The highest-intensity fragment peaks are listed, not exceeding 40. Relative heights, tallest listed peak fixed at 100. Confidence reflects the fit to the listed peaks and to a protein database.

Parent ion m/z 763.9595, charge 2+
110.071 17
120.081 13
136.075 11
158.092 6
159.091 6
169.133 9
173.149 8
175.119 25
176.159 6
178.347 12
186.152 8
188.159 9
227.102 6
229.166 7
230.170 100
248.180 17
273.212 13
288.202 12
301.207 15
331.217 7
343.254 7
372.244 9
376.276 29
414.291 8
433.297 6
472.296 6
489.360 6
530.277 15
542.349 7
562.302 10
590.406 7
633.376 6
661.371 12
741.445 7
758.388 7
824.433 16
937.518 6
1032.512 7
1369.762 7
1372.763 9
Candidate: (+229.16)-TSGSVYITLK(+229.16) (confidence 99%)
Molecular formula: C64[13C]8H121N13[15N]2O20
Calculated monoisotopic mass: 1525.9121 Da
Precursor error: -5.0 ppm
Matched intensity: 43%
Protein's organism: Homo sapiens
Precursor neutral mass: 1525.904 Da
Order not shown by the fragments: S2-S4
Interpreted peaks: 136.08 -> imm(Y) | 230.17 -> whole tag | 331.22 -> b1 | 376.28 -> y1 | 489.36 -> y2 | 562.30 -> b4 | 590.41 -> y3 | 633.38 -> a5 | 661.37 -> b5 | 824.43 -> b6 | 937.52 -> b7

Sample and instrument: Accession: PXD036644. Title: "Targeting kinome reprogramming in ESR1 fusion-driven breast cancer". Organisms in this study: Homo sapiens and Mus musculus. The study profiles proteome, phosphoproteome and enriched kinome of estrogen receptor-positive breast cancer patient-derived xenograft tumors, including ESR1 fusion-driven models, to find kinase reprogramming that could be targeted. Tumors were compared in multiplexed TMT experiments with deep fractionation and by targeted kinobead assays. Sample conditions: material: patient-derived xenograft tumor; clinical group: ER-positive breast cancer; fraction: 05. The peptides come from proteins digested with trypsin. Spectra from LTQ Orbitrap, fragmentation method HCD.